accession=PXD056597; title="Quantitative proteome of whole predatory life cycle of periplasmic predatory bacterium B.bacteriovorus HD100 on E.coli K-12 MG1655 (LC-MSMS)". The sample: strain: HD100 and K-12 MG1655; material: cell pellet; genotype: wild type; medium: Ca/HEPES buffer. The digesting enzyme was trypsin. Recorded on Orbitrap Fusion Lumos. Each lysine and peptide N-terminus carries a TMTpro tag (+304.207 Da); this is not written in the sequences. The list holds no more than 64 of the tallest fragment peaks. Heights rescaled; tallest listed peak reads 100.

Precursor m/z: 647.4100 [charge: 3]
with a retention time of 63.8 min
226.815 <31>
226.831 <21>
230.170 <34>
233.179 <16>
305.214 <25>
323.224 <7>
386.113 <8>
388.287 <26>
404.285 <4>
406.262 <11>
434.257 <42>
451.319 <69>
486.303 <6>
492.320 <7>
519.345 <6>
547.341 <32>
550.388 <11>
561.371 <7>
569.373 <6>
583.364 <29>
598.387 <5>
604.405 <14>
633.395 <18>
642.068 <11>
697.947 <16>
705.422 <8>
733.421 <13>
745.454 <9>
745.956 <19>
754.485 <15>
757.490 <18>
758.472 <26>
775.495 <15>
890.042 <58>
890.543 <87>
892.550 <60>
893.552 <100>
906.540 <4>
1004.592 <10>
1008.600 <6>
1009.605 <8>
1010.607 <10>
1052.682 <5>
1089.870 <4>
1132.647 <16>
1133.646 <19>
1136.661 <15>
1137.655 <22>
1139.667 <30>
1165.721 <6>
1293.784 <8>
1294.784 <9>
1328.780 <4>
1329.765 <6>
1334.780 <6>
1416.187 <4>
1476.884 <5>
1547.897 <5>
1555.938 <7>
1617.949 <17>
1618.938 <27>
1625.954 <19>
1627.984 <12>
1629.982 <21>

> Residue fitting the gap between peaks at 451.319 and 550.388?
Gap of 99.069 observed, consistent with residue mass 99.068 for valine (V).

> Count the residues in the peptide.
It contains 8 residues.

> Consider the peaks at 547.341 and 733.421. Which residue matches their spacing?
Observed difference: 186.080. Matching residue: tryptophan (W). Residue mass: 186.079.

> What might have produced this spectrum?
ELWKQPVK (0.99)

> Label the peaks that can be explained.
451.319: y1, 550.388: y2, 775.495: y4, 604.405: y5++, 434.257: b1, 547.341: b2, 733.421: b3, 1165.721: b4, 583.364: b4++, 1293.784: b5, 745.454: b7++, 757.490: y4-H2O, 758.472: y4-NH3, 406.262: a1, 519.345: a2, 705.422: a3, 305.214: tag ion, 1294.784: b5 iso1